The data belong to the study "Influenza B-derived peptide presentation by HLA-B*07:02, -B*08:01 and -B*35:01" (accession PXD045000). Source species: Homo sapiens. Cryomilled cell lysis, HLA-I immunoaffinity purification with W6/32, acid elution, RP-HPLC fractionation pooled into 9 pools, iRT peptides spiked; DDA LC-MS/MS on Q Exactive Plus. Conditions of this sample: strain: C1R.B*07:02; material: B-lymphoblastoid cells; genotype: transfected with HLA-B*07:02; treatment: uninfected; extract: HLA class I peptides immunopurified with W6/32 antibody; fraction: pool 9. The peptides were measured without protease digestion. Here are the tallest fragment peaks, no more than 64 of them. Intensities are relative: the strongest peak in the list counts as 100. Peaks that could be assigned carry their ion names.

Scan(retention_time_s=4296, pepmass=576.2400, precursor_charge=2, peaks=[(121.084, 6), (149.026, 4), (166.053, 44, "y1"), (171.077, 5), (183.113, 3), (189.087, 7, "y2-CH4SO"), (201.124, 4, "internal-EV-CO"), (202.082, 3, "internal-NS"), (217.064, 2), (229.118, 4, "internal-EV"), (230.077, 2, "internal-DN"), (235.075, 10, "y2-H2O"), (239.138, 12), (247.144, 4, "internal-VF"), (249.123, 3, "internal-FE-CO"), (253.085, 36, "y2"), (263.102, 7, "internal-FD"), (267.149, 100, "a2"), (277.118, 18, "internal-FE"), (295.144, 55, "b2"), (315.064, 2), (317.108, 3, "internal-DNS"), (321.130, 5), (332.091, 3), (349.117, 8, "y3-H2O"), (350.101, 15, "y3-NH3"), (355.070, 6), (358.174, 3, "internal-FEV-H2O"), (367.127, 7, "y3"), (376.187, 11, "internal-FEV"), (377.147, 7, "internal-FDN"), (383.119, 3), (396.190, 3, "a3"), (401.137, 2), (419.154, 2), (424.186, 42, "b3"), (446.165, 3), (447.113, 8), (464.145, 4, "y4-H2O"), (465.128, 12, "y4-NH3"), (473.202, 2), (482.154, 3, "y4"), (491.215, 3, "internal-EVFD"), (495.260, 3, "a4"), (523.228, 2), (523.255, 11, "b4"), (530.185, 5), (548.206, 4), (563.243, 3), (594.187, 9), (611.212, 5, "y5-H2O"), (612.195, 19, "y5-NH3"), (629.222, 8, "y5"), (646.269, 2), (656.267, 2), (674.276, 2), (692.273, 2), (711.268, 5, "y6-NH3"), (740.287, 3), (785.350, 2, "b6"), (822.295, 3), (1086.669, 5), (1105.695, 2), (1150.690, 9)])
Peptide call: FFEVFDNSM(ox)
Probability: 99%
Alternatives: none
Modifications: oxidation on M9
Backbone bonds with an ion: 7 of 8
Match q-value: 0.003
Precursor neutral mass: 1150.465 Da
Order not fixed by the main ion series: none